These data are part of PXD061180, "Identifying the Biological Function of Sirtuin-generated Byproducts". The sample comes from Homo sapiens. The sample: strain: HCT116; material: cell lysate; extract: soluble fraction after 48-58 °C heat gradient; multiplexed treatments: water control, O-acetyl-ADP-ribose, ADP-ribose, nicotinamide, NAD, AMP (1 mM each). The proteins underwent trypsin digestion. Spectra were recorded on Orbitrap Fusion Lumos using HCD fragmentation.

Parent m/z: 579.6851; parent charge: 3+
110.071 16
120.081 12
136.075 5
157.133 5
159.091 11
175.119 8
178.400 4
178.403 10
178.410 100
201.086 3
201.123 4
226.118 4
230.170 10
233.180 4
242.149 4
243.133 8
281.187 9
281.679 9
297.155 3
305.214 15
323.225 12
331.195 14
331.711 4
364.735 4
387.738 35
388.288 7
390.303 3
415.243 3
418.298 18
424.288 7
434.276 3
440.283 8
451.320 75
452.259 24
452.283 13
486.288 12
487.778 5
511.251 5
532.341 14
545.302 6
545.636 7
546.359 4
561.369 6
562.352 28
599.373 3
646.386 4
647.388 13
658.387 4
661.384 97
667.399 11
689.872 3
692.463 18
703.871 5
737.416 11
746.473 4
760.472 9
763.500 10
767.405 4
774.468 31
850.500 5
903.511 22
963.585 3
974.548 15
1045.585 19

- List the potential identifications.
  - (+304.21)-INELEAALQK(+304.21) (confidence 0.99)

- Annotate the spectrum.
  661.384 b3, 451.320 y1, 774.468 b4, 562.352 y2-NH3, 903.511 b5, 1045.585 b7, 418.298 b1, 692.463 y3, 305.214 tag ion, 974.548 b6, 532.341 b2, 763.500 y4, 281.679 y2-NH3++, 243.133 int. EL, 561.369 y2-H2O, 242.149 int. LQ, 746.473 y4-NH3, 390.303 a1, 963.585 y6, 201.086 int. EA

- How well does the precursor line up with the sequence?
  From the calculated m/z, 579.6849, an error of +0.3 ppm follows.